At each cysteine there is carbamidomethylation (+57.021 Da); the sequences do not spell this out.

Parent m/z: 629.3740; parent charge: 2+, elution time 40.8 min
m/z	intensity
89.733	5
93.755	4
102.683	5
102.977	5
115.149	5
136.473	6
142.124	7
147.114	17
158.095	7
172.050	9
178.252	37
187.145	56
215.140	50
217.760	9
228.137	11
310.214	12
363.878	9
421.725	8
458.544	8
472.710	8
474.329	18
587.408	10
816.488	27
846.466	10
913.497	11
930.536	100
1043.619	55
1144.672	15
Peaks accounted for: 930.536 (y_8), 187.145 (a_2), 1043.619 (y_9), 215.140 (b_2), 816.488 (y_7), 474.329 (y_4), 147.114 (y_1), 1144.672 (y_10), 310.214 (b_3-H2O), 228.137 (int. IN), 913.497 (y_8-NH3), 587.408 (y_5)
First choice: LTINNDITLLK (almost certain, 99%)
Mods: none
Formula: C56H100N14O18
Calculated monoisotopic mass: 1256.7340 Da
Mass error: -0.4 ppm
Intensity explained: 73%
Backbone bonds with an ion: 7 of 10
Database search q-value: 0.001
Peptide ends: one end was not made by the enzyme

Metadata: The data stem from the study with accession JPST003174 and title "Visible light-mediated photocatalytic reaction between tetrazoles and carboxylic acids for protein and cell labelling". Proteolytic enzyme: trypsin. Method used for fragmentation: HCD.